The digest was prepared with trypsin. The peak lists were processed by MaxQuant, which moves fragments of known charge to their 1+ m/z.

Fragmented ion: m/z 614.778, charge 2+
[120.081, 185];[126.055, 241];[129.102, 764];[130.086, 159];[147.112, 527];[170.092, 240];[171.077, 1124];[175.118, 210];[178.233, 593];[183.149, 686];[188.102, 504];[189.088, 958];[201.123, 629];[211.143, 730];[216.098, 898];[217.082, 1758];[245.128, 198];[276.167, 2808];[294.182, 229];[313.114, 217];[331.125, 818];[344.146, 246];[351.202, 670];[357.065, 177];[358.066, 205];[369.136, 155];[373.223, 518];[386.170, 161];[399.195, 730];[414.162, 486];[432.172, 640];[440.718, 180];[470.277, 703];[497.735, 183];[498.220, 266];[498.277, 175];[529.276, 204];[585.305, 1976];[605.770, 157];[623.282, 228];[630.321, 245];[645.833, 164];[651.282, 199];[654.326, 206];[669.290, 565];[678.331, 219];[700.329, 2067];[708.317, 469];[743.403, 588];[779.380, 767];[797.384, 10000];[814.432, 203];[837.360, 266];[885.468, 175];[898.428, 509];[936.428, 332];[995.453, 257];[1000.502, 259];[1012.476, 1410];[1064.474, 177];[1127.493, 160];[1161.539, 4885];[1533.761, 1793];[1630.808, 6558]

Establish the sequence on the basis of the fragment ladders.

At charge 2+, a precursor m/z of 614.778 gives a neutral mass of 1227.541 Da.

y-ion ladder, read starting at the C-terminus, from H2O plus a proton (19.018):
y1 147.112: +128.094 = K
y2 294.182: +147.070 = F
y3 351.202: +57.020 = G
y4 498.277: +147.075 = F
y5 585.305: +87.028 = S
y6 700.329: +115.024 = maybe D
y7 797.384: +97.055 = P
y8 898.428: +101.044 = T
y9 1012.476: +114.048 = N
y10 1127.493: +115.017 = D
Last y -> MH+ (whole peptide): 101.06 = T

With a proton (1.007) as the starting point, the b ladder from the N-terminus reads:
b2 217.082: +216.075 = possibly D + T, or E + S
b3 331.125: +114.043 = N
b4 432.172: +101.047 = T

Combined: TDNTP<gap 115.024>SFGFK. These steps give only the mass of each gap.

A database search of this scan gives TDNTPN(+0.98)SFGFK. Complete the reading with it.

The gap of 115.024 is N(+0.98), calculated 115.027.
Total: 1227.541 Da calculated, 1227.541 Da from the precursor.

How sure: high
Labelled peaks: y1 147.11 | y2 294.18 | y3 351.20 | y4 498.28 | y5 585.31 | y6 700.33 | y7 797.38 | y7^2 399.20 | y8 898.43 | y9 1012.48 | y10 1127.49 | b2 217.08 | b3 331.13 | b4 432.17 | y1-H2O 129.10 | y1-NH3 130.09 | y7-H2O 779.38 | y8-H2O^2 440.72 | y9-NH3 995.45 | y9-H2O^2 497.74 | b3-H2O 313.11 | b4-H2O 414.16 | a2 189.09 | prec-H2O^2 605.77 | NT-CO internal 188.10 | NT internal 216.10 | F immonium 120.08